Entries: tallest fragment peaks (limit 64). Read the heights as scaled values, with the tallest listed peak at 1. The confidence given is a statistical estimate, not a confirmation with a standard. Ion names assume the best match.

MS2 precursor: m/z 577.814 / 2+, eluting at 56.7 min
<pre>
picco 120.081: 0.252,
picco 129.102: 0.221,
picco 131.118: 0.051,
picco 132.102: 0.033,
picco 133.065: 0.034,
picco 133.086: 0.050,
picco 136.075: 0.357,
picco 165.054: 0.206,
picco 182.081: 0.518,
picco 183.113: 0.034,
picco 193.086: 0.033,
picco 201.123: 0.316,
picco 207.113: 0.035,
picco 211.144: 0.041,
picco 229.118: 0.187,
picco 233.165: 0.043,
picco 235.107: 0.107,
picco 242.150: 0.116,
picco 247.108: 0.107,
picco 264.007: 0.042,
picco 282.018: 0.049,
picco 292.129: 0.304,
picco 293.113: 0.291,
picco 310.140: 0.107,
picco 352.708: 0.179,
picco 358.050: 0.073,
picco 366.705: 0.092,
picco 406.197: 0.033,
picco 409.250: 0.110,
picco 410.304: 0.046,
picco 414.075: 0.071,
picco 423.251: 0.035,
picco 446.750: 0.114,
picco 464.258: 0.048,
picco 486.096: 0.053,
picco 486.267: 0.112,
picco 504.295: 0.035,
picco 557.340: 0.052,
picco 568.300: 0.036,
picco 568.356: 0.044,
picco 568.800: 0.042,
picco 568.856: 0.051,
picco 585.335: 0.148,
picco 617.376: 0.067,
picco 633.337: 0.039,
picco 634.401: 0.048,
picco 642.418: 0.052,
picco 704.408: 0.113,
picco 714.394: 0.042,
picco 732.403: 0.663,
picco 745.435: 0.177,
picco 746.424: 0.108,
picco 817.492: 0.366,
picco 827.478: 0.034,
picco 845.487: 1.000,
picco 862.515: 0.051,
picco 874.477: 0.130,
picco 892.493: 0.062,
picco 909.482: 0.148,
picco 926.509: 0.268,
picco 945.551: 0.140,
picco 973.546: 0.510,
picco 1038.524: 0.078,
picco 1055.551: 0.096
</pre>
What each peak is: y1 +Y at 182.081 | y2 +Q at 310.140 | y7 at 926.509 | y8 +E at 1055.551 | b2 +VE at 229.118 | b4 +TR at 486.267 | b5 +V at 585.335 | b6 +F at 732.403 | b6^2+ at 366.705 | b7 +L at 845.487 | b7^2+ at 423.251 | b8 +Q at 973.546 | y2-18 at 292.129 | y2-17 at 293.113 | y3-17 at 406.197 | y7-17 at 909.482 | y8-17 at 1038.524 | b6-18 at 714.394 | b7-18 at 827.478 | a2 at 201.123 | a5 at 557.340 | a6 at 704.408 | a7 at 817.492 | a8 at 945.551 | internal LQ at 242.150 | internal TRVF at 504.295 | imm F at 120.081 | imm Y at 136.075
Proposed peptides: {"VETRVFLQY": "almost certain"}
Formula: C54H83N13O15
Intensity explained: 70%
Bonds covered: 7 of 8
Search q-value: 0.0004
From protein: Guanine nucleotide-binding protein subunit alpha-13 (GNA13, Q14344)
Position in protein: 137-145
Order not shown by the fragments: T3-R4

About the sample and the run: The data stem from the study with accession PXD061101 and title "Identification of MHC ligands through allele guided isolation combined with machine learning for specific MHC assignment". The sample material stems from Homo sapiens. No protease step here; the peptides were measured undigested. Recorded with HCD fragmentation (instrument: Q Exactive).